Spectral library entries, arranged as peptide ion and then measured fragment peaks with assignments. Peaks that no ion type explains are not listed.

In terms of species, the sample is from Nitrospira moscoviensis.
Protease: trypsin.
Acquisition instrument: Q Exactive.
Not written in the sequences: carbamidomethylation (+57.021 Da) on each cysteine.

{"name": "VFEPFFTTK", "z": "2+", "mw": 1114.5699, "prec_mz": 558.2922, "data": [[84.081, 308, "immonium K-NH3"], [120.080, 999, "immonium F"], [129.102, 879, "y1-H2O"], [147.112, 243, "y1"], [219.148, 614, "a2"], [247.144, 441, "b2"], [248.160, 616, "y2"], [508.753, 225, "y8^2"], [740.395, 707, "y6"], [869.432, 397, "y7"], [1016.503, 319, "y8"]]}
Probability correct: 90%